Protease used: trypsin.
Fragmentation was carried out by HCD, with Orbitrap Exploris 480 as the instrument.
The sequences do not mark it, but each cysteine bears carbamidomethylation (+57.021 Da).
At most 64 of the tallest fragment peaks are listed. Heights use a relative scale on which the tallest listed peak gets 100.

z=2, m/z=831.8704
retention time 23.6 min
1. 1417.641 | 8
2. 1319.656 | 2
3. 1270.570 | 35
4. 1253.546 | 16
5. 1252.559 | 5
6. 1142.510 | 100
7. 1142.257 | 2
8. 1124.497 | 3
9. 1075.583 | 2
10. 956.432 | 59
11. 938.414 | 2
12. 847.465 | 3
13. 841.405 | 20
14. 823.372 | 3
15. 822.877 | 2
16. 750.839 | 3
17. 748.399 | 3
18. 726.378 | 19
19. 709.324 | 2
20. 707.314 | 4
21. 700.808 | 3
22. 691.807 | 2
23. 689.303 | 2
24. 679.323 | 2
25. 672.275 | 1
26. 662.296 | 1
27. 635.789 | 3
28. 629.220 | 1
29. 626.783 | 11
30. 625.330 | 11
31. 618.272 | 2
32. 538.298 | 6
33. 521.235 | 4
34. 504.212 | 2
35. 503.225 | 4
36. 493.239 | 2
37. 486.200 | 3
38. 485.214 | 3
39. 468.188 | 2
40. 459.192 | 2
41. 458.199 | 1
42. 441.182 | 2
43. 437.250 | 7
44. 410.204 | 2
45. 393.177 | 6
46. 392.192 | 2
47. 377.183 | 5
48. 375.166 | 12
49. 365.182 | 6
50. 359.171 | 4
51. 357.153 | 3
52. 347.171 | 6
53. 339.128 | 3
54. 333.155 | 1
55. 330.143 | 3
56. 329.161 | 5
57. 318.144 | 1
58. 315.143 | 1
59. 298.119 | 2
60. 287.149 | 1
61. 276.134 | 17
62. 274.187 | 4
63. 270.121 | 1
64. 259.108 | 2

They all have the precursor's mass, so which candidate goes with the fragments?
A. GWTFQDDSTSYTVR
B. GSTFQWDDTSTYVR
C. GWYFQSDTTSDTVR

B: GSTFQWDDTSTYVR. Match counts for b and y ions: 4 for A, 15 for B and 1 for C.

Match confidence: 0.99
Peak identities: {"y2": 274.187, "int(FQ)": 276.134, "int(QW-CO)": 287.149, "int(QW)": 315.143, "int(TFQ-H2O)": 359.171, "a4": 365.182, "b4-H2O": 375.166, "int(TFQ)": 377.183, "b4": 393.177, "y3": 437.250, "a5": 493.239, "b5-H2O": 503.225, "b5-NH3": 504.212, "b5": 521.235, "y4": 538.298, "y5": 625.330, "y10-H2O++": 626.783, "y10++": 635.789, "a6": 679.323, "b6-H2O": 689.303, "y11-NH3++": 700.808, "b6": 707.314, "y11++": 709.324, "y6": 726.378, "y12-H2O++": 750.839, "y7": 841.405, "y8-H2O": 938.414, "y8": 956.432, "y9-H2O": 1124.497, "y9": 1142.510, "y10-H2O": 1252.559, "y10-NH3": 1253.546, "y10": 1270.570, "y11": 1417.641}